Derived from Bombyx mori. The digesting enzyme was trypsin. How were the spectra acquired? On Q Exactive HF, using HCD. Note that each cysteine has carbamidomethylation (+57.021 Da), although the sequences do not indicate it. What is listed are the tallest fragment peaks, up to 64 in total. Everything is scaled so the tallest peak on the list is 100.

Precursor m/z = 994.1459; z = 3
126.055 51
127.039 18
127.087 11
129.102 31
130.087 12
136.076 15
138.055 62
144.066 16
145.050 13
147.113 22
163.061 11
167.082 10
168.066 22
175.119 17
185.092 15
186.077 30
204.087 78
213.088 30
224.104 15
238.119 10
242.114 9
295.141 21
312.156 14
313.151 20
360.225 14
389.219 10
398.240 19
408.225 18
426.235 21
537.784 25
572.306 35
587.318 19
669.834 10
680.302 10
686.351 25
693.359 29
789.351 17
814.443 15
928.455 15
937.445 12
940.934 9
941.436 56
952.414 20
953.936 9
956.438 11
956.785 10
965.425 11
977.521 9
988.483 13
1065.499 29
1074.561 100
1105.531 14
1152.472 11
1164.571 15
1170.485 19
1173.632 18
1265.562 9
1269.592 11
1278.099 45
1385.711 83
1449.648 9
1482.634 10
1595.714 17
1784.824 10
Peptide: IGPSAPSGHSDVCTTQPDVPYKNPDNVK
Confidence: 0.90
Lower-ranked matches: none
Elemental formula: C127H198N36O45S | Precursor error: +4.2 ppm | Cleavages seen: 12 of 27 | Observed mass: 2979.416 Da | Residues the ladder does not order: I1-G2, P3-A5, P6-V12, T14-Q16, P17-D18, P20-Y21, P24-D25, N26-V27
Interpreted peaks: y1-18 (129.102), y1-17 (130.087), imm Y (136.076), y1 (147.113), int PS-18 (167.082), int PS (185.092), int PD (213.088), int GPS-18 (224.104), int GPS (242.114), int PDV (312.156), int GPSA (313.151), y3 (360.225), int PYK (389.219), a5 (398.240), b5-18 (408.225), b5 (426.235), y9(2+) (537.784), y5 (572.306), y10(2+) (587.318), y6 (686.351), y12(2+) (693.359), b16-18(2+) (789.351), y7 (814.443), y26(3+) (937.445), b19(2+) (953.936), y9 (1074.561), b12 (1105.531), y10 (1173.632), b13 (1265.562), y23-17(2+) (1269.592), y23(2+) (1278.099), y12 (1385.711), b15-18 (1449.648), b16 (1595.714)